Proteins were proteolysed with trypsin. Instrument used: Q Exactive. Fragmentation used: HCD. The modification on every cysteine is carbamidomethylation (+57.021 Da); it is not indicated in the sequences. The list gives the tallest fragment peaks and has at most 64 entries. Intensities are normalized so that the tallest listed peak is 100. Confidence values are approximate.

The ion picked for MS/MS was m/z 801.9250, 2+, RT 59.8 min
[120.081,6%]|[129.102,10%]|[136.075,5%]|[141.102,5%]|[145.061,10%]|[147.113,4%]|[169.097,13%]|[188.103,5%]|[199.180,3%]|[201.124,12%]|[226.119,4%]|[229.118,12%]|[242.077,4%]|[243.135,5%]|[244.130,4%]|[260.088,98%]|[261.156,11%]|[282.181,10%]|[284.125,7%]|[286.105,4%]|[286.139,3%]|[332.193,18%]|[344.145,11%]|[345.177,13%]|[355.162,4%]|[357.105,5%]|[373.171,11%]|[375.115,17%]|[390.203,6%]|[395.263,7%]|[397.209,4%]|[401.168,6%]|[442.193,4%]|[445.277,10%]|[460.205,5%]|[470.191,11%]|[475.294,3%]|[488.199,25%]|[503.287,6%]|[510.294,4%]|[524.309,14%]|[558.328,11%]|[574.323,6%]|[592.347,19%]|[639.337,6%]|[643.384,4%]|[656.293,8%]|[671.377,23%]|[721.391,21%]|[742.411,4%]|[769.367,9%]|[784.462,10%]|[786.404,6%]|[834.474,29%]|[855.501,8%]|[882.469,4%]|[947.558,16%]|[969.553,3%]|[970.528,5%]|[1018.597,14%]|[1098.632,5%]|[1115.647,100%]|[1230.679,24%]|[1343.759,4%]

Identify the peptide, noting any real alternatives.
SGDLDPAILEFIANK - 99%

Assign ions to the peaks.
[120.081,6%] Imm-F|[129.102,10%] y(1)-18|[136.075,5%] ?|[141.102,5%] int PA-28|[145.061,10%] b(2)|[147.113,4%] y(1)|[169.097,13%] int PA|[188.103,5%] ?|[199.180,3%] ?|[201.124,12%] int DL-28|[226.119,4%] ?|[229.118,12%] int DL|[242.077,4%] b(3)-18|[243.135,5%] int LE|[244.130,4%] y(2)-17|[260.088,98%] b(3)|[261.156,11%] y(2)|[282.181,10%] int PAI|[284.125,7%] int DPA|[286.105,4%] ?|[286.139,3%] int GDL|[332.193,18%] y(3)|[344.145,11%] int DLD|[345.177,13%] a(4)|[355.162,4%] b(4)-18|[357.105,5%] ?|[373.171,11%] b(4)|[375.115,17%] ?|[390.203,6%] int LEF|[395.263,7%] int PAIL|[397.209,4%] int LDPA|[401.168,6%] int GDLD|[442.193,4%] ?|[445.277,10%] y(4)|[460.205,5%] a(5)|[470.191,11%] b(5)-18|[475.294,3%] ?|[488.199,25%] b(5)|[503.287,6%] int ILEF|[510.294,4%] ?|[524.309,14%] int PAILE|[558.328,11%] y(10)^2|[574.323,6%] ?|[592.347,19%] y(5)|[639.337,6%] ?|[643.384,4%] ?|[656.293,8%] b(7)|[671.377,23%] int PAILEF|[721.391,21%] y(6)|[742.411,4%] ?|[769.367,9%] b(8)|[784.462,10%] ?|[786.404,6%] ?|[834.474,29%] y(7)|[855.501,8%] ?|[882.469,4%] ?|[947.558,16%] y(8)|[969.553,3%] ?|[970.528,5%] ?|[1018.597,14%] y(9)|[1098.632,5%] ?|[1115.647,100%] y(10)|[1230.679,24%] y(11)|[1343.759,4%] y(12)

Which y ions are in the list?
y1, y2, y3, y4, y5, y6, y7, y8, y9, y10, y11 and y12.

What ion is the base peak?
Identity of m/z 1115.647: y(10) - the last 10 residues (PAILEFIANK), charge 1+.